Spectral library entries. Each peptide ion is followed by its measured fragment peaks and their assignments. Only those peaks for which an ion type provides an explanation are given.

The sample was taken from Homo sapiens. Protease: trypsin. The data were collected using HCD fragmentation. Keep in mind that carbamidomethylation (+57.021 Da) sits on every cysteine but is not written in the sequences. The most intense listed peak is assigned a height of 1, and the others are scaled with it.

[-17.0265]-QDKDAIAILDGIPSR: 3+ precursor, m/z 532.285
  870.500=0.035 y8
  838.424=0.243 b8
  820.418=0.041 b8-H2O
  810.435=0.128 a8
  757.417=0.422 y7
  739.403=0.049 y7-H2O
  725.344=0.564 b7
  707.337=0.039 b7-H2O
  697.352=0.247 a7
  654.307=0.269 b6
  644.334=1.000 y6
  636.297=0.090 b6-H2O
  626.315=0.149 a6
  541.222=0.258 b5
  529.308=0.972 y5
  523.214=0.047 b5-H2O
  472.285=0.090 y4
  470.188=0.191 b4
  452.177=0.045 b4-H2O
  363.175=0.027 b7 2+
  359.202=0.822 y3
  355.160=0.040 b3
  342.174=0.223 y3-NH3
  341.189=0.142 y3-H2O
  300.155=0.025 int. DAI
  262.151=0.042 y2
  245.124=0.069 y2-NH3
  229.118=0.103 int. LD
  227.174=0.036 int. IL
  201.123=0.159 int. LD-CO
  199.180=0.045 int. IL-CO
  185.128=0.045 int. AI
  185.092=0.023 int. PS
  180.105=0.026 y3 2+
  175.118=0.275 y1
  157.133=0.094 int. AI-CO
  157.097=0.022 int. PS-CO
Match confidence: very strong, 99%

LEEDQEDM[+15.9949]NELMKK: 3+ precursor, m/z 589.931
  1153.516=0.058 y9
  1024.470=0.154 y8
  960.474=0.163 y8-CH4SO
  909.451=0.055 y7
  845.452=0.074 y7-CH4SO
  762.421=0.070 y6
  632.780=0.063 y10-NH3 2+
  519.330=0.078 y4
  406.247=0.167 y3
  275.206=0.195 y2
  243.134=0.424 b2
  225.125=0.043 b2-H2O
  215.139=0.989 a2
  147.113=0.323 y1
  130.086=0.282 y1-NH3
  129.102=1.000 y1-H2O
  104.053=0.070 M immonium
  102.055=0.506 E immonium
  101.072=0.155 Q immonium
Match confidence: very strong, 99%

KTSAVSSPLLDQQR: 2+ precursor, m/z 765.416
  1401.718=0.254 y13
  1300.687=0.482 y12
  1142.618=0.302 y10
  1099.596=0.046 b11
  1043.545=1.000 y9
  956.512=0.442 y8
  869.483=0.761 y7
  756.907=0.211 p-NH3 2+
  756.408=0.190 p-H2O 2+
  661.348=0.166 b7
  659.344=0.070 y5
  574.319=0.058 b6
  556.303=0.045 b6-H2O
  546.261=0.121 y4
  487.285=0.284 b5
  469.278=0.069 b5-H2O
  459.294=0.131 a5
  431.236=0.445 y3
  388.219=0.054 b4
  370.207=0.063 b4-H2O
  359.192=0.048 int. TSAV
  300.155=0.058 b3-NH3
  260.124=0.050 int. TSA
  258.144=0.050 int. SAV
  242.113=0.122 int. TSA-H2O
  230.148=0.213 b2
  213.122=0.032 b2-NH3
  212.139=0.151 b2-H2O
  175.119=0.269 y1
  171.112=0.130 int. AV
  158.093=0.038 y1-NH3
  129.112=0.050 R immonium
Match confidence: very strong, 99%

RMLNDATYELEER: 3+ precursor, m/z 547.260
  1094.493=0.072 b9
  1076.496=0.039 b9-H2O
  965.457=0.065 b8
  939.447=0.332 y7
  838.395=0.528 y6
  802.381=0.284 b7
  784.377=0.297 b7-H2O
  701.342=0.336 b6
  675.332=0.696 y5
  657.321=0.168 y5-H2O
  630.303=1.000 b5
  515.279=0.146 b4
  433.203=0.268 y3
  401.697=0.059 b7 2+
  401.233=0.059 b3
  393.184=0.041 b7-NH3 2+
  351.176=0.031 b6 2+
  315.659=0.049 b5 2+
  304.162=0.277 y2
  293.114=0.070 int. YE
  288.150=0.046 b2
  273.649=0.028 y4 2+
  265.118=0.159 int. TY
  237.124=0.161 int. TY-CO
  201.123=0.032 b3 2+
  175.119=0.351 y1
  173.092=0.031 int. AT
  158.093=0.025 y1-NH3
  136.076=0.623 Y immonium
Match confidence: strong, 90%